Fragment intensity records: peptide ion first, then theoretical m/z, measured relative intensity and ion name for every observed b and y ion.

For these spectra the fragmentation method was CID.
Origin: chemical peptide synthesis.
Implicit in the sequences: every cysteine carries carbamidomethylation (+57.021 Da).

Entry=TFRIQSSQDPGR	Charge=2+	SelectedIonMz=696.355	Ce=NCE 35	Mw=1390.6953
(232.140, 1) [y2], (249.123, 1) [b2], (329.193, 50) [y3], (330.159, 4) [y6 2+], (367.203, 1) [b6 2+], (405.224, 1) [b3], (444.220, 1) [y4], (474.749, 1) [b8 2+],
(494.246, 1) [y9 2+], (518.309, 1) [b4], (532.262, 1) [b9 2+], (572.279, 1) [y5], (572.297, 1) [y10 2+], (645.831, 1) [y11 2+], (646.367, 1) [b5], (659.311, 1) [y6],
(733.399, 1) [b6], (746.343, 1) [y7], (820.431, 1) [b7], (874.401, 1) [y8], (948.490, 1) [b8], (987.485, 1) [y9], (1063.517, 100) [b9], (1143.587, 1) [y10],
(1160.569, 1) [b10], (1217.591, 1) [b11]

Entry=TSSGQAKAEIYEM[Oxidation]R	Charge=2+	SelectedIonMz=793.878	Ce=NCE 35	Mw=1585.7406
(276.119, 48) [b3], (322.154, 19) [y2], (333.140, 1) [b4], (366.188, 1) [b8 2+], (451.197, 9) [y3], (461.199, 8) [b5], (464.216, 9) [y7 2+], (487.251, 2) [b10 2+],
(528.263, 3) [y8 2+], (532.236, 16) [b6], (563.782, 8) [y9 2+], (568.783, 3) [b11 2+], (614.260, 38) [y4], (633.304, 2) [b12 2+], (656.322, 20) [y11 2+], (660.331, 15) [b7],
(699.838, 65) [y12 2+], (706.822, 3) [b13 2+], (727.344, 42) [y5], (731.368, 28) [b8], (743.354, 19) [y13 2+], (856.387, 43) [y6], (860.411, 27) [b9], (927.424, 100) [y7],
(973.495, 23) [b10], (1055.519, 50) [y8], (1126.556, 44) [y9], (1136.558, 13) [b11], (1254.615, 3) [y10], (1265.601, 40) [b12], (1311.636, 5) [y11], (1398.668, 1) [y12],
(1412.636, 4) [b13]

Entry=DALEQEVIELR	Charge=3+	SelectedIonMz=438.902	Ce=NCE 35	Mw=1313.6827
(175.119, 18) [y1], (187.071, 1) [b2], (209.126, 1) [y3 2+], (300.155, 4) [b3], (315.203, 3) [y5 2+], (417.246, 100) [y3], (429.198, 68) [b4], (508.275, 3) [y8 2+],
(530.330, 30) [y4], (557.257, 3) [b5], (629.398, 19) [y5]

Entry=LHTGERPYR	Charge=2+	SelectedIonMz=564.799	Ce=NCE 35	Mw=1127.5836
(175.119, 15) [y1], (205.113, 1) [b4 2+], (251.150, 100) [b2], (296.172, 2) [y4 2+], (338.182, 1) [y2], (347.685, 9) [b6 2+], (352.198, 15) [b3], (389.204, 2) [y6 2+],
(409.219, 3) [b4], (435.235, 70) [y3], (439.728, 30) [y7 2+], (508.257, 36) [y8 2+], (538.262, 45) [b5], (591.336, 67) [y4], (694.363, 28) [b6], (777.400, 28) [y6],
(791.416, 4) [b7], (878.448, 36) [y7], (954.479, 36) [b8]

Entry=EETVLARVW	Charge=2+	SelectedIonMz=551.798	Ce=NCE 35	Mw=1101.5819
(205.097, 24) [y1], (259.092, 6) [b2], (266.156, 1) [y4 2+], (304.166, 20) [y2], (360.140, 4) [b3], (372.232, 2) [y6 2+], (400.219, 1) [b7 2+], (449.753, 4) [b8 2+],
(459.209, 10) [b4], (460.267, 66) [y3], (487.277, 1) [y8 2+], (531.304, 86) [y4], (572.293, 7) [b5], (643.330, 6) [b6], (644.388, 100) [y5], (743.456, 12) [y6],
(799.431, 16) [b7], (844.504, 15) [y7], (898.499, 25) [b8], (973.547, 1) [y8]

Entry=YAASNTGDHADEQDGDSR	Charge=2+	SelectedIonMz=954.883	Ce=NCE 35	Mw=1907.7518
(393.177, 8) [b4], (434.199, 34) [y4], (549.226, 30) [y5], (565.229, 6) [y10 2+], (665.289, 21) [b7], (677.285, 6) [y6], (738.287, 10) [b14 2+], (780.316, 32) [b8],
(806.328, 87) [y7], (837.833, 59) [y16 2+], (917.375, 36) [b9], (921.354, 40) [y8], (988.412, 17) [b10], (992.392, 60) [y9], (1103.439, 83) [b11], (1129.450, 76) [y10],
(1301.499, 65) [y12], (1360.540, 29) [b13], (1402.547, 30) [y13], (1475.567, 82) [b14], (1532.588, 13) [b15], (1647.615, 100) [b16]

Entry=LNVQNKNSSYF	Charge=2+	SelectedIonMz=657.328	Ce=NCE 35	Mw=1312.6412
(228.134, 47) [b2], (327.203, 29) [b3], (329.150, 66) [y2], (349.203, 1) [b6 2+], (373.179, 1) [y6 2+], (406.225, 1) [b7 2+], (416.182, 6) [y3], (430.201, 1) [y7 2+],
(449.741, 3) [b8 2+], (455.261, 24) [b4], (493.257, 13) [b9 2+], (494.230, 3) [y8 2+], (503.214, 8) [y4], (543.764, 38) [y9 2+], (569.304, 24) [b5], (574.788, 100) [b10 2+],
(600.786, 10) [y10 2+], (617.257, 13) [y5], (697.399, 11) [b6], (745.352, 24) [y6], (811.442, 19) [b7], (859.394, 59) [y7], (898.474, 27) [b8], (985.506, 88) [b9],
(987.453, 48) [y8], (1086.521, 36) [y9], (1148.569, 17) [b10], (1200.564, 2) [y10]